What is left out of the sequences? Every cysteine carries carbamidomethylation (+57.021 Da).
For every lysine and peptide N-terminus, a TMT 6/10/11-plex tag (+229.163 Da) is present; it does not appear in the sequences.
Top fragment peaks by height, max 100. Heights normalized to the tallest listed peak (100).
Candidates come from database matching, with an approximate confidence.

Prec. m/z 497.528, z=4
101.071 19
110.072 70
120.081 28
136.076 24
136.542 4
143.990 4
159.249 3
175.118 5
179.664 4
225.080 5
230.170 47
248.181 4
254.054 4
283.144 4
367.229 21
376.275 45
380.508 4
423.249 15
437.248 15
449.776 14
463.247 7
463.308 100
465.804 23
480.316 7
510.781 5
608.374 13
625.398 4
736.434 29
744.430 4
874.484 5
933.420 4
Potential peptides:
1) HIQQHFYQNVSK (firm)
PTMs: only the fixed ones | Calculated monoisotopic mass: 1986.0841 Da | Intensity explained: 79% | Bond coverage: 8 of 11 | From protein: Zinc finger protein 592 (ZNF592, Q92610) | Location: 875-886 | Organism: Homo sapiens
Peak annotations:
  101.071 imm. Q
  110.072 imm. H
  120.081 imm. F
  136.076 imm. Y
  230.170 intact tag
  367.229 b1
  376.275 y1
  437.248 b5 2+
  463.308 y2
  480.316 b2
  510.781 b6 2+
  608.374 b3
  736.434 b4

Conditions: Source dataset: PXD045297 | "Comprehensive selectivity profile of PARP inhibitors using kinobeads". The origin of the sample is Homo sapiens. Experimental condition: material: lysate mix of HEK293, K-562, HepG2 cells and placenta; method: kinobeads pull-down, TMT labelled. Cleaved with trypsin.